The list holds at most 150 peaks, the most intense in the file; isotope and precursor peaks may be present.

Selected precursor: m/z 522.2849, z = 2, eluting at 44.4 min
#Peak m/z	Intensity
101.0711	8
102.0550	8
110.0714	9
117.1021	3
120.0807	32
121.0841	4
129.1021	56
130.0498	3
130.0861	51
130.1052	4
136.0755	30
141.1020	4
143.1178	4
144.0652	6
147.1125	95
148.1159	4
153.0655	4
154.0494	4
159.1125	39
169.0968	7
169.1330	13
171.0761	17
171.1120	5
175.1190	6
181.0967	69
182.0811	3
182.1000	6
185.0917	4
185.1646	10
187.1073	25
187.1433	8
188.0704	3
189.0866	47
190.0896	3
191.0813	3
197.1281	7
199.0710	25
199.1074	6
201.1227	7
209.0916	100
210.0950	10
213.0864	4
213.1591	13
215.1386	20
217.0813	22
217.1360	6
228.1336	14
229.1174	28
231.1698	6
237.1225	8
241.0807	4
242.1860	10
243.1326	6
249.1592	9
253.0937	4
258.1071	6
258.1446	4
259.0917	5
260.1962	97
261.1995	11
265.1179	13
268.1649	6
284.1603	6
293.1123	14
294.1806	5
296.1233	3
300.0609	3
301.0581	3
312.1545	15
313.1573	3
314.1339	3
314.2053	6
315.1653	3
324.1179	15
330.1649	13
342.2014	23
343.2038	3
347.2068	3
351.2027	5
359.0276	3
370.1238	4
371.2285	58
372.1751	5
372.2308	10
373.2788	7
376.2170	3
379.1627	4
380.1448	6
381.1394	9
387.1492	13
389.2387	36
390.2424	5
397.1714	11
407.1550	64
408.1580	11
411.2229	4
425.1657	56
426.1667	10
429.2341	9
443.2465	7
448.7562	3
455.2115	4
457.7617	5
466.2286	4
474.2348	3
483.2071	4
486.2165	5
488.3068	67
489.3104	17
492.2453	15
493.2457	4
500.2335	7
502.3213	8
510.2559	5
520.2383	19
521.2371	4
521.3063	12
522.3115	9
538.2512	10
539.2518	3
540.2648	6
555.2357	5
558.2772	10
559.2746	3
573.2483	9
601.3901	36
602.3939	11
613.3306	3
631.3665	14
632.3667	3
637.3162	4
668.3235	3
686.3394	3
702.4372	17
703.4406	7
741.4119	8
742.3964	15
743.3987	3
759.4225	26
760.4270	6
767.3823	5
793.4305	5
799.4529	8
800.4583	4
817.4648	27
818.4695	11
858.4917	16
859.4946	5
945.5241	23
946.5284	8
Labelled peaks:
- y1 +K, 147.11
- y2 +I, 260.20
- y3 +E, 389.24
- y4 +V, 488.31
- y5 +L, 601.39
- y6 +T, 702.44
- y7 +D, 817.46
- y8++ +P, 457.76
- y1-H2O, 129.10
- y1-NH3, 130.09
- y2-H2O, 242.19
- y3-H2O, 371.23
- y7-H2O, 799.45
- y8-H2O++, 448.76
- b2-H2O, 209.09
- b3-H2O, 324.12
- b4-H2O, 425.17
- b5-H2O, 538.25
- b6-H2O, 637.32
- a1, 102.06
- a2, 199.11
- a3, 314.13
- int. DTL-H2O, 312.15
- int. TLV, 314.21
- int. DTL, 330.16
- int. LVE, 342.20
- int. DTLV, 429.23
- int. TLVE, 443.25
- y1-H2O 13C, 130.11
- y1 13C, 148.12
- b2-H2O 13C, 210.10
- y2 13C, 261.20
- int. DTL-H2O 13C, 313.16
- int. LVE 13C, 343.20
- y3-H2O 13C, 372.23
- y3 13C, 390.24
- b4-H2O 13C, 426.17
- y4 13C, 489.31
- b5-H2O 13C, 539.25
- y5 13C, 602.39
- y6 13C, 703.44
- y7-H2O 13C, 800.46
- y7 13C, 818.47
Proposed sequence: EPDTLVEIK [99%]
Cleavages seen: 8 of 8
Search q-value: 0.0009
Observed mass: 1042.555 Da

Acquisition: In terms of species, the sample is from Drosophila melanogaster. Digestion protease: trypsin. MS/MS on Q Exactive, fragmentation by HCD.